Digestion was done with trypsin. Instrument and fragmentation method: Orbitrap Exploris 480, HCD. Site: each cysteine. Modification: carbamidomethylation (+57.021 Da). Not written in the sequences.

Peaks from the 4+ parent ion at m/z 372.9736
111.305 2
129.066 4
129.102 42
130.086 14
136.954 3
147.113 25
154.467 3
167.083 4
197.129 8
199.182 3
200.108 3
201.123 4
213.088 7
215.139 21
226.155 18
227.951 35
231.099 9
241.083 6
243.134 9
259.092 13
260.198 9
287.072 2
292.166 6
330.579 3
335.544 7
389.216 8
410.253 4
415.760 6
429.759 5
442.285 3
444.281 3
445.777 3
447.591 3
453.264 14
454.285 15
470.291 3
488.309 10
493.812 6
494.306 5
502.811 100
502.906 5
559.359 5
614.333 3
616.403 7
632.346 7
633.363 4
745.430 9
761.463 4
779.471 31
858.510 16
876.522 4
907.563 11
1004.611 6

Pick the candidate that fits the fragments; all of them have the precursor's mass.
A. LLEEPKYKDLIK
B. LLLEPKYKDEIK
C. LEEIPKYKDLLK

Choose C, LEEIPKYKDLLK. Totals of matched b and y ions: 10 for A, 2 for B and 12 for C.

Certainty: near certain, 99%
Fragment matches:
| m/z | ion |
|---|---|
| 129.10 | y1-H2O |
| 130.09 | y1-NH3 |
| 147.11 | y1 |
| 215.14 | a2 |
| 226.16 | int(PK) |
| 231.10 | int(EE-CO) |
| 241.08 | int(EE-H2O) |
| 243.13 | b2 |
| 259.09 | int(EE) |
| 260.20 | y2 |
| 292.17 | int(KY) |
| 335.54 | y8(3+) |
| 389.22 | int(PKY) |
| 445.78 | y7-NH3(2+) |
| 454.29 | y7(2+) |
| 488.31 | y4 |
| 502.81 | y8(2+) |
| 559.36 | y9(2+) |
| 616.40 | y5 |
| 632.35 | int(PKYKD) |
| 745.43 | int(PKYKDL) |
| 761.46 | y6-H2O |
| 779.47 | y6 |
| 907.56 | y7 |
| 1004.61 | y8 |